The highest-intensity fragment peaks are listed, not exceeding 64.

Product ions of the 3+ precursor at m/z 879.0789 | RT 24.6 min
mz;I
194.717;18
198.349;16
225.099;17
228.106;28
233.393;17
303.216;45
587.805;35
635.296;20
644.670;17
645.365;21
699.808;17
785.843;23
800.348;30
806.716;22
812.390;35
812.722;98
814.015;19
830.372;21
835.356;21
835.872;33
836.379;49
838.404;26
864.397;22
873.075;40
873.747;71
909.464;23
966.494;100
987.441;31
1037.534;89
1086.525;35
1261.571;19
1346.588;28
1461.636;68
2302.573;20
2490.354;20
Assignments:
303.216  y2 +RK
645.365  y6
909.464  y8 +TY
966.494  y9 +G
1037.534  y10 +A
587.805  y11(2+) +H
987.441  b8
1086.525  b9 +V
1346.588  b11 +ME
1461.636  b12 +D
835.356  b14(2+) +HA
873.075  prec-H2O(3+)
Putative peptide: AEPRQEFEVMEDHAGTYGLGDRK, probability 90%
Mods: none
Formula: C112H171N33O39S
Calculated mass: 2634.2133 Da
Intensity explained: 45%
Bond coverage: 9 of 22
Measured neutral mass: 2634.215 Da

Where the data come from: Sample: Homo sapiens. Experimental condition: treatment: SAPK4 (MAPK13) kinase. Protein digestion was performed with trypsin. Mass spectrometer: Orbitrap Exploris 480. Fragmentation method: HCD.